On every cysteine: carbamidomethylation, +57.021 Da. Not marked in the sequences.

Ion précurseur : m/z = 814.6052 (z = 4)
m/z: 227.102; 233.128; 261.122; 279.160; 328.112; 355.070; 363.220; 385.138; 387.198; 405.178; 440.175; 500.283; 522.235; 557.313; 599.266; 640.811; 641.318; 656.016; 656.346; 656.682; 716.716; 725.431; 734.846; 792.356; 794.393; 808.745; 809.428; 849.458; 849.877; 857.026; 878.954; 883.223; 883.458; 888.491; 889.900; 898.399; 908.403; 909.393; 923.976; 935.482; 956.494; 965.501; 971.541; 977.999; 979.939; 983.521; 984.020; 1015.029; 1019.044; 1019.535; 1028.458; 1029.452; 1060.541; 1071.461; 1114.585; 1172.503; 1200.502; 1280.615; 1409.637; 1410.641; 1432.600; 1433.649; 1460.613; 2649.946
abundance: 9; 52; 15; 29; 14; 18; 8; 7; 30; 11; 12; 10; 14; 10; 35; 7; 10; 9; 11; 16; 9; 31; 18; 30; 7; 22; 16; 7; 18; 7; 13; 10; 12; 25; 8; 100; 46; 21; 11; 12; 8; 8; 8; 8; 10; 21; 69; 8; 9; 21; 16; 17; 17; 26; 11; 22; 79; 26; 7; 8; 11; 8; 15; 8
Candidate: YNMRVEDYEPYPDDGMGYGDYPKLPDR - firm
Mods: none | Mass error: -1.4 ppm | Matched intensity: 58% | Backbone bonds with an ion: 14 of 26 | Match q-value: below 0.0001 | From protein: NADH dehydrogenase [ubiquinone] 1 beta subcomplex subunit 8, mitochondrial (NDUFB8, O95169) | Location: 55-81 | Species: Homo sapiens | Precursor neutral mass: 3254.392 Da
Marked peaks: y3 387.20, y4 500.28, y6 725.43, y6^2 363.22, y7 888.49, y9 1060.54, y11 1280.62, y11^2 640.81, y13^2 734.85, y14^2 792.36, y15^2 849.88, y16^2 898.40, y16^3 599.27, y17^2 979.94, y18^2 1028.46, b7 908.40, b8 1071.46, b9 1200.50, b11 1460.61, y16-17^2 889.90, a9 1172.50, EP internal 227.10, PY-28 internal 233.13, PY internal 261.12, PDD internal 328.11, PDDG internal 385.14, y11^2 M+1 641.32

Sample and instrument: Species listed for the study: Homo sapiens and Mus musculus. Proteins were cut into peptides with trypsin. Acquisition instrument: Q Exactive.